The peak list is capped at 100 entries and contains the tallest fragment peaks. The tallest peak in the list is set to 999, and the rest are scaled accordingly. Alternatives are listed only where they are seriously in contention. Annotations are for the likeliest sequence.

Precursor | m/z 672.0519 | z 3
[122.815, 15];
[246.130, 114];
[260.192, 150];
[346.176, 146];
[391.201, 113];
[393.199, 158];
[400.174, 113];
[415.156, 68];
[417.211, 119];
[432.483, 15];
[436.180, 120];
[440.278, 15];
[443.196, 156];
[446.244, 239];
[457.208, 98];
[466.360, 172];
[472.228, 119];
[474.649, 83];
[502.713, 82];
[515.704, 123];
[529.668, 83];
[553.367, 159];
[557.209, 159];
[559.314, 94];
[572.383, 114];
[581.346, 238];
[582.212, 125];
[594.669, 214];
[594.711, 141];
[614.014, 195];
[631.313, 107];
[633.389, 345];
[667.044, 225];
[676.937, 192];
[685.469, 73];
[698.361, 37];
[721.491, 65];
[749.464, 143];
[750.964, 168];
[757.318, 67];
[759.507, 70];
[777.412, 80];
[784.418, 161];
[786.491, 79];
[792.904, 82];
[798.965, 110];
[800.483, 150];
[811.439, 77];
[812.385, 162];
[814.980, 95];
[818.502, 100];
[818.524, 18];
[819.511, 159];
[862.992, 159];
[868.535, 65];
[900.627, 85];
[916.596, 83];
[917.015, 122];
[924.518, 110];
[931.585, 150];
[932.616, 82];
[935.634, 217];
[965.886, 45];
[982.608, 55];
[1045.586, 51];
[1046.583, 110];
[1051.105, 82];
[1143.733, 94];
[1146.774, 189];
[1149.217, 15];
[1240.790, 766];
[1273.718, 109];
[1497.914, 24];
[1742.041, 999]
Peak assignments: 260.192 [y2 +LK] | 633.389 [y5 +PYI] | 818.524 [y7 +GK] | 931.585 [y8 +I] | 1143.733 [y10 +VI] | 572.383 [y10²⁺] | 1240.790 [y11 +P] | 1497.914 [y13 +EQ] | 749.464 [y13²⁺] | 1742.041 [y15 +PF] | 581.346 [y15³⁺] | 862.992 [y15-NH3²⁺] | 757.318 [b7-NH3]
Top candidate: TGNPFEQPVIIGKPYILK (high)
PTMs: none
Intensity explained: 32%
Cleavages seen: 8 of 17
Source protein: DNA-directed RNA polymerase subunit beta (rpoB, Q3C1G7)
Order not fixed by the main ion series: T1-N3, P4-F5, E6-Q7, V9-I10, G12-K13, P14-I16, L17-K18

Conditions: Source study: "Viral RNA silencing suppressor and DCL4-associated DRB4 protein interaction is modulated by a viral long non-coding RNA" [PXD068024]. The sample was sourced from Nicotiana benthamiana. The sample: material: leaf; treatment: TurboID-EYFP-p14 (bait); extract: streptavidin enrichment of biotinylated proteins; dose: 200 µM biotin; time: 40 h post-infiltration plus 6 h biotin; method: timsTOF Pro 2, DDA. Protease for the digest: trypsin.